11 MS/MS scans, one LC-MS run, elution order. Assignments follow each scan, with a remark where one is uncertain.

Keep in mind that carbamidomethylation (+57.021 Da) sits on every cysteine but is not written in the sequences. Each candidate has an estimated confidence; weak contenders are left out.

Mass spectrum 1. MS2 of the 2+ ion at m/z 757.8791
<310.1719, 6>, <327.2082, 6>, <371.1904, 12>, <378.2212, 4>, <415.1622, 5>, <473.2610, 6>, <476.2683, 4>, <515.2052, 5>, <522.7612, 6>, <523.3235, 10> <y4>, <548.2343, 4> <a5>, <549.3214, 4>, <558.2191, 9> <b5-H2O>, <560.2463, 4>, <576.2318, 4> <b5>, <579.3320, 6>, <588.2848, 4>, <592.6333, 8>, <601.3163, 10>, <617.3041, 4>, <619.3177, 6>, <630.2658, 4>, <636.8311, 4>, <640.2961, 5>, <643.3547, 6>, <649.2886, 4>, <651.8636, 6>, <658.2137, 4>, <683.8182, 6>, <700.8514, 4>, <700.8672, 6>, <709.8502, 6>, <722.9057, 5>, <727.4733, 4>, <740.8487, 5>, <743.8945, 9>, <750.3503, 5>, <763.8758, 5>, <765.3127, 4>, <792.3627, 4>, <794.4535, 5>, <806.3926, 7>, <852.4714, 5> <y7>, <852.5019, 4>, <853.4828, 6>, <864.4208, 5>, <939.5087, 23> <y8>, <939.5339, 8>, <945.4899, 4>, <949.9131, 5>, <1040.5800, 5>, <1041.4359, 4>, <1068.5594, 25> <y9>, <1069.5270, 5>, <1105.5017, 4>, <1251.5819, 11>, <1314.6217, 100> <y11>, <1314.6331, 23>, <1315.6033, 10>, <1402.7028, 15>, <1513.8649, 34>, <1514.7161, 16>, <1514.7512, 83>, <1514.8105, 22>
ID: TVDMESTEVFTKK, probability 0.90

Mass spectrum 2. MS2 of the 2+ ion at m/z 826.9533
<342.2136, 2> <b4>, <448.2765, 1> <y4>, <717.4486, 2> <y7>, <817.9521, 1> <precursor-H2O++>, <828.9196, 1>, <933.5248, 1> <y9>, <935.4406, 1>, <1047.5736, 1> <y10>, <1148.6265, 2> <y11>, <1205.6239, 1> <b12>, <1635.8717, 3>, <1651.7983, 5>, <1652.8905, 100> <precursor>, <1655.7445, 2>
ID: KAAAYTNTDLGVLSTK, probability 0.90

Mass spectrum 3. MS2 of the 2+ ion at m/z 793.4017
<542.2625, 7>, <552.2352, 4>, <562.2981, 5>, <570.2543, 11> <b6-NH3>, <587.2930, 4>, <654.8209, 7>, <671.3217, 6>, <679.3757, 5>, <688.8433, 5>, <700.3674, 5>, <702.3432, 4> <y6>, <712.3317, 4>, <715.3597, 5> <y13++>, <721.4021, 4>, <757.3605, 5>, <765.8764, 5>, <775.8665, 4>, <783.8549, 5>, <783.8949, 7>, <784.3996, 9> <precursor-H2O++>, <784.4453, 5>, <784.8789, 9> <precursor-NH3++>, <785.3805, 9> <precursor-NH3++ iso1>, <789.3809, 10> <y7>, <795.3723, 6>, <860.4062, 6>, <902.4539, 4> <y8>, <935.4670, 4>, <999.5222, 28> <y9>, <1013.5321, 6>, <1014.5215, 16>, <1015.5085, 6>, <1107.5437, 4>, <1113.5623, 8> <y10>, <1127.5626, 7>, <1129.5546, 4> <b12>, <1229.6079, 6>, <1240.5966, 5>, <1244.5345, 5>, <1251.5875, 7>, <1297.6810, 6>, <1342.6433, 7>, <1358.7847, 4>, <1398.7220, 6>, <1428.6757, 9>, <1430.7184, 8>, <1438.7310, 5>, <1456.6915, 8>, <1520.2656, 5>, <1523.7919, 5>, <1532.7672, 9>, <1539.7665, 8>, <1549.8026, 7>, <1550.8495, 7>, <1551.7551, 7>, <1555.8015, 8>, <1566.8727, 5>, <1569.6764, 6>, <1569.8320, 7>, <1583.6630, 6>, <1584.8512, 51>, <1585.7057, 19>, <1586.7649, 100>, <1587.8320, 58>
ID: VGTTNNPLSSGTFYK, probability 0.90

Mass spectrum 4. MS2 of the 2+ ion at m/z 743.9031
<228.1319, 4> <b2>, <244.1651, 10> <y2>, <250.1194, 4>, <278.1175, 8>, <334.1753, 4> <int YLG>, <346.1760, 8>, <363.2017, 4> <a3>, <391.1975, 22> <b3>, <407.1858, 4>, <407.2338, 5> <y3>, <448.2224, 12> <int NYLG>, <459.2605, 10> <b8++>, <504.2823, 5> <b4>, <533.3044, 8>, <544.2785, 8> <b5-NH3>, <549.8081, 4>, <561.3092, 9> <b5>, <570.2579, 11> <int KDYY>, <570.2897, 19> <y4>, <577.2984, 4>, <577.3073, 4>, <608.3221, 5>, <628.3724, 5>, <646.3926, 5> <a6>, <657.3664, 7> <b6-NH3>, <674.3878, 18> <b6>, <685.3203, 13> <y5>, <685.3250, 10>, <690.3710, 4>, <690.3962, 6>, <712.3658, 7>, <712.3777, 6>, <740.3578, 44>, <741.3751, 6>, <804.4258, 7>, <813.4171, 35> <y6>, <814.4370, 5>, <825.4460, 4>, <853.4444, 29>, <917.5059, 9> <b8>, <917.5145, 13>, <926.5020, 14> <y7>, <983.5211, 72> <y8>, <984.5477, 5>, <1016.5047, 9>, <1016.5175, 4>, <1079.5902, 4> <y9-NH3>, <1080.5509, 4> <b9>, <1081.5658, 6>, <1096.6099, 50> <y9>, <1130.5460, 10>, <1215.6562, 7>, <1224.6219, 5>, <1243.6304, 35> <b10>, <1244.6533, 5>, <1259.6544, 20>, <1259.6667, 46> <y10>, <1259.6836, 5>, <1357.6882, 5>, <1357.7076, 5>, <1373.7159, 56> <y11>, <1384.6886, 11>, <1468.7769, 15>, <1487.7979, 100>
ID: INYLGIKDYYPK, probability 0.99

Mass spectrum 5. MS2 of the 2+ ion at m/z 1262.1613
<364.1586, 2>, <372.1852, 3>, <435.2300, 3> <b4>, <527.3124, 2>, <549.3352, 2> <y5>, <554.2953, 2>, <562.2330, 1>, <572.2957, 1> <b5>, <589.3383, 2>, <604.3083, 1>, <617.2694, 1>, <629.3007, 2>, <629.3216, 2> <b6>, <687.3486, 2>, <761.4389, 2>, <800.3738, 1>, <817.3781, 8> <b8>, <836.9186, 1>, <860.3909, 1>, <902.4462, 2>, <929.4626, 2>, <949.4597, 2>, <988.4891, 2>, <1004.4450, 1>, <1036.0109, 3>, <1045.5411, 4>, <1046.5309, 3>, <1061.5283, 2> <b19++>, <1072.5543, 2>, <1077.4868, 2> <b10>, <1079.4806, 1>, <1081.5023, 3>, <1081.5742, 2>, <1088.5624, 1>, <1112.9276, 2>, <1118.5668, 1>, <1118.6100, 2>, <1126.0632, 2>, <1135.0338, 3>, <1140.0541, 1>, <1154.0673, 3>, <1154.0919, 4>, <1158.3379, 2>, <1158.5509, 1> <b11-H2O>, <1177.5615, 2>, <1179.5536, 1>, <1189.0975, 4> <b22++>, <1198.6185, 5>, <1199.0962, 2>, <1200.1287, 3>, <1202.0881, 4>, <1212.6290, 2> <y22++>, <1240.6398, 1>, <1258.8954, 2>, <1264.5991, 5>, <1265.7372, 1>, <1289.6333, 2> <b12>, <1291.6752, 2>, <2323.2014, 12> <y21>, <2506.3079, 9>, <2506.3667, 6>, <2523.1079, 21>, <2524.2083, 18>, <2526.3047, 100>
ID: VTPHHGGMPYVLPTETKEFLAAK, probability 0.90

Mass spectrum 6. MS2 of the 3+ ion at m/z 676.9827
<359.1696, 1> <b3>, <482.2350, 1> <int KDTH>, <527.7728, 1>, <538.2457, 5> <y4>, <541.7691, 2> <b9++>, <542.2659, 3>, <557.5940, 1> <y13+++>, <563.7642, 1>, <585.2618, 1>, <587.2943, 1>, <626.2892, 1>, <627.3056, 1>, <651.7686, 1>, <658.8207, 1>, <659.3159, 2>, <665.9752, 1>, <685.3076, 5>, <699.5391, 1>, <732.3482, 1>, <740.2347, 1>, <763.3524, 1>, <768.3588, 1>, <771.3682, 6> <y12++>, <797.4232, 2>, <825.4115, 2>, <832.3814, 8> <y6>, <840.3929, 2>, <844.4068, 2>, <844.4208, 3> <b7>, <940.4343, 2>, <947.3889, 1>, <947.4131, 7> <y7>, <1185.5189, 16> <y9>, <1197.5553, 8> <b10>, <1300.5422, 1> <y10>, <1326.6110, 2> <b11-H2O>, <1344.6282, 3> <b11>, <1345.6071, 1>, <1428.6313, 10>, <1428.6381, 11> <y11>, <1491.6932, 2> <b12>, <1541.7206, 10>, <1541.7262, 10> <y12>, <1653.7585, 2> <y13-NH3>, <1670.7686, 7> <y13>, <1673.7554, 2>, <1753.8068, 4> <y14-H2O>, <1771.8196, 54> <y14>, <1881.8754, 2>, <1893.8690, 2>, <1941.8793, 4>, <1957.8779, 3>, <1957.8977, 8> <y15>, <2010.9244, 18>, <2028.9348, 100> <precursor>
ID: AWTELKDTHDFFMMTR, probability 0.99

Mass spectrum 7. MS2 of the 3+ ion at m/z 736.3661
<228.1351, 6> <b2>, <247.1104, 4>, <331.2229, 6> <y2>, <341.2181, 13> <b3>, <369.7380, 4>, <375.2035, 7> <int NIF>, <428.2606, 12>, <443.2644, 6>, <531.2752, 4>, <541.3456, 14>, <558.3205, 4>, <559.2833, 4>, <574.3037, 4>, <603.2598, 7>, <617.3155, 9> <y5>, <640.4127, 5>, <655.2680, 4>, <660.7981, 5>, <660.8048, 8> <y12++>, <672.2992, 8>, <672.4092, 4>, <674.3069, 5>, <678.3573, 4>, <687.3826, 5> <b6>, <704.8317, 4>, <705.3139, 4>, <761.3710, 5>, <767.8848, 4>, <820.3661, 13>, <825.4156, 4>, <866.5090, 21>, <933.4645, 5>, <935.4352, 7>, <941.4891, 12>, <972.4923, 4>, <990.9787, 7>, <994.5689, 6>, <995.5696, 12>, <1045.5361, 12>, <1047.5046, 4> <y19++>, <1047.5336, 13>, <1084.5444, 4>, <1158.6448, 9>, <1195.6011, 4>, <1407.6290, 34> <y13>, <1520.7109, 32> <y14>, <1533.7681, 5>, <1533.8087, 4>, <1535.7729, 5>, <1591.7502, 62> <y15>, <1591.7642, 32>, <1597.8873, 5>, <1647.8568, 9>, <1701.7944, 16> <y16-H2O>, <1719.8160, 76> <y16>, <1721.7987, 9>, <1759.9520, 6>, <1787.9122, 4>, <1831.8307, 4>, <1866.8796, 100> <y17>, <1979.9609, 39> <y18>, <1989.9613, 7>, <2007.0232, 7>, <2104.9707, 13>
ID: LNIFQALSLAGDMTDNGDRR, probability 0.99

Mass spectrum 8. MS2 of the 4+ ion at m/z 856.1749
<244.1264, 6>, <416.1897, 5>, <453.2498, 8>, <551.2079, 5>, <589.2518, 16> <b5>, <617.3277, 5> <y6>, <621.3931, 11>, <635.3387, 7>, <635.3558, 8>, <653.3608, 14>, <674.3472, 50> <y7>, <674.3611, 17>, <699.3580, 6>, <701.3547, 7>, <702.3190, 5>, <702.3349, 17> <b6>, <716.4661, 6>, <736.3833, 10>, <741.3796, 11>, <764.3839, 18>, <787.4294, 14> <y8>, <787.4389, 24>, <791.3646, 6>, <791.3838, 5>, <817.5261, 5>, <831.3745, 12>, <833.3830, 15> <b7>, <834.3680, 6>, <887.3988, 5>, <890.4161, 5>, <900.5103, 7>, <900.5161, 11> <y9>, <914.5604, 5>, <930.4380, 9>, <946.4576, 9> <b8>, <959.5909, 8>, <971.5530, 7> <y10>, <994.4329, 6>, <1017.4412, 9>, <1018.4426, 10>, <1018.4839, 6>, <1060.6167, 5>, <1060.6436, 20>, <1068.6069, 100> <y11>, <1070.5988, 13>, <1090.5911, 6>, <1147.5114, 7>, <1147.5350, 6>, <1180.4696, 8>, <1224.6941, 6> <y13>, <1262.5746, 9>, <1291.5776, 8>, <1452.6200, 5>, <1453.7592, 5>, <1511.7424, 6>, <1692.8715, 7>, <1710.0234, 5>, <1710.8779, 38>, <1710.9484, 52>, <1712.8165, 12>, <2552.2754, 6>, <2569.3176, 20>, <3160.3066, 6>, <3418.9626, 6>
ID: MIPCSLMLEGEYGQSDICLGVPAIIGANGVEK, probability 0.90

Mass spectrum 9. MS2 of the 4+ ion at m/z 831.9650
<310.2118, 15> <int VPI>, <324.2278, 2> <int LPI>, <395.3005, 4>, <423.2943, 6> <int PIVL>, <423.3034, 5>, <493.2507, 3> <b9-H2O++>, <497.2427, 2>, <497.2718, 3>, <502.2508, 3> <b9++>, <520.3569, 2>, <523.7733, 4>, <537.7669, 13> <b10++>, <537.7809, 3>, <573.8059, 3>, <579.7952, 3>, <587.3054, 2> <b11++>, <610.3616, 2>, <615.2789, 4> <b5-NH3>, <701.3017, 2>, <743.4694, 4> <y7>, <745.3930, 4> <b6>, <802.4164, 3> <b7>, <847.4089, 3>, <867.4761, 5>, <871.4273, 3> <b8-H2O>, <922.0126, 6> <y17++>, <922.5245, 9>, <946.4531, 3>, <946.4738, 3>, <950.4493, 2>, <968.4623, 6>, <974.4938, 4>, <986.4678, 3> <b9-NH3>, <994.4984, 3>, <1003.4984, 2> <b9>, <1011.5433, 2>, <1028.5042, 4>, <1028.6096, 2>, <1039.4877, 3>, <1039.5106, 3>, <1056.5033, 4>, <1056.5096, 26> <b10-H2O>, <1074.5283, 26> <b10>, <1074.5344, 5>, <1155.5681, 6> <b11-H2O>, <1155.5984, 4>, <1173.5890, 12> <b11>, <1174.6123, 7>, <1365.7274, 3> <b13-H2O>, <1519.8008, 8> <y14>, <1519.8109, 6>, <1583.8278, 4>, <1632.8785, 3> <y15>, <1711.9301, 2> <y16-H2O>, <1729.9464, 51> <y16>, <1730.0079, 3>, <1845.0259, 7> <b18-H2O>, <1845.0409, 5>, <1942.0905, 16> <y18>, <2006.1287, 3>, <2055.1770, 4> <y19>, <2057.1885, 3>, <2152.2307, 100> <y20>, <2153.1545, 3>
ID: QVKEM[+15.9949]LGSNAVPIVLPIGAEEDFKGVVDLIK, probability 0.90

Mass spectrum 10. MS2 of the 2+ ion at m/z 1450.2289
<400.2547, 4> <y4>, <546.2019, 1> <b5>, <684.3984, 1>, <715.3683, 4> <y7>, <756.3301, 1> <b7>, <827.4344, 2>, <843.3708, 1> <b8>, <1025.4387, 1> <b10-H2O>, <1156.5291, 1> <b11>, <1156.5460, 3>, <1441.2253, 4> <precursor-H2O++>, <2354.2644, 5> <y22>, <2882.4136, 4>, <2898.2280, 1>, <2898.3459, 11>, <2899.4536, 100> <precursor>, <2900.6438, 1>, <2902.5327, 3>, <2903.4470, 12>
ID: EADETPLSAELPQSVYLDIIEADPGVK, probability 0.60; else other, probability 0.40

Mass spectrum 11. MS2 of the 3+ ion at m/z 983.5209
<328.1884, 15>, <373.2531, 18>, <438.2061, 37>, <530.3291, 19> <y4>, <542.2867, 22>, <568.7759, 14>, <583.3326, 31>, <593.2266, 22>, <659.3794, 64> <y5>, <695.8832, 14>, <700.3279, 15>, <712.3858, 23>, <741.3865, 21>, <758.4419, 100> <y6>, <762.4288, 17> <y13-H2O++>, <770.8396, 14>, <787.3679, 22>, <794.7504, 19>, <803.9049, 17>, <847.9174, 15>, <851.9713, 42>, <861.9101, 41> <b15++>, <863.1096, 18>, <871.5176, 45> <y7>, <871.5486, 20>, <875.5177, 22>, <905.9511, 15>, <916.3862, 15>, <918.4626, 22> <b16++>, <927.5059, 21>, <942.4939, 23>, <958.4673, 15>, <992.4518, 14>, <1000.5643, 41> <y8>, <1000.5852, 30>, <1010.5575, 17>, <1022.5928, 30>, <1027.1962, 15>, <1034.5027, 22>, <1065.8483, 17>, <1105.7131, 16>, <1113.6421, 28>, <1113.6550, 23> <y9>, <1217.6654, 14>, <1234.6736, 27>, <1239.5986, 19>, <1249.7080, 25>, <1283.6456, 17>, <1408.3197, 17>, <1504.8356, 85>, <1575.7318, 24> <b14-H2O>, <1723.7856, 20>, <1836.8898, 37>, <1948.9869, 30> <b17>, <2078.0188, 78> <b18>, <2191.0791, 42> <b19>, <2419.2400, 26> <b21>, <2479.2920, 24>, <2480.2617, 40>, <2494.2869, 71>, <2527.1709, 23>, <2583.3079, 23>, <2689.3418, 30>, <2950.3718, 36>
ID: IVVFMNKVDM[+15.9949]VDDAELLELVELELR, probability 0.50; else IVVFM[+15.9949]NKVDMVDDAELLELVELELR, probability 0.40
Too few site-determining ions to place the modification firmly.

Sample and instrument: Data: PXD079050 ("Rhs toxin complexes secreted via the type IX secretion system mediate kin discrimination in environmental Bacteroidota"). Origin (species): Chryseobacterium nematophagum. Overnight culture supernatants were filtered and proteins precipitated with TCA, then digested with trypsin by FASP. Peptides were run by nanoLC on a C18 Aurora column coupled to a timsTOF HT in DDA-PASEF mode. Recorded for this sample: material: culture supernatant (secreted proteins); time: overnight culture; extract: TCA precipitation. Enzyme: trypsin. Acquired on timsTOF HT.